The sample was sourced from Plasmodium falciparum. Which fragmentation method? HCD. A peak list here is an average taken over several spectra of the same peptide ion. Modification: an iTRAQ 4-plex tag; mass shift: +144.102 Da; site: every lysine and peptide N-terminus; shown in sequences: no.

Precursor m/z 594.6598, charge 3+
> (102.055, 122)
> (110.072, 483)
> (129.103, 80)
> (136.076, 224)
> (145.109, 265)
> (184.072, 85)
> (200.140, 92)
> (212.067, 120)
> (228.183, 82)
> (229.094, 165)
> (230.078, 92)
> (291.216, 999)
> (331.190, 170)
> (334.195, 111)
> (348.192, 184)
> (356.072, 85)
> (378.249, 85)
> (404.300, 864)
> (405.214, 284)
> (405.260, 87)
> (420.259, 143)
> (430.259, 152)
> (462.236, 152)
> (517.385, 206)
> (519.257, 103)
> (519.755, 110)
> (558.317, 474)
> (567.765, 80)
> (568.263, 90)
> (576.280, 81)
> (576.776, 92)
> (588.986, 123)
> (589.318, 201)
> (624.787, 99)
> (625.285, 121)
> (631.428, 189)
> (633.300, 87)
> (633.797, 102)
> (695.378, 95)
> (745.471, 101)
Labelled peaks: y1+ +K 291.216, y2+ +L 404.300, y3+ +I 517.385, y4+ +N 631.428, y5+ +N 745.471, b1+ +W 331.190, b2+ +V 430.259, b3+ +Q 558.317, b4+ +H 695.378, b4++ 348.192, b5++ +N 405.214, b6++ +N 462.236, b7++ +N 519.257, b8++ +N 576.280, b9++ +N 633.300, b8-NH3++ 567.765, b9-NH3++ 624.787, parent-NH3+++ 588.986, internal NN 229.094, imm. H 110.072, whole tag 145.109, b7++ iso1 519.755, b8-NH3++ iso1 568.263, b8++ iso1 576.776, parent-NH3+++ iso1 589.318, b9-NH3++ iso1 625.285, b9++ iso1 633.797
Assignment: WVQHNNNNNILK [firm]
Modifications: only the fixed ones | Formula: C73[13C]6H124N24[15N]2O21 | Theoretical neutral mass: 1780.9576 Da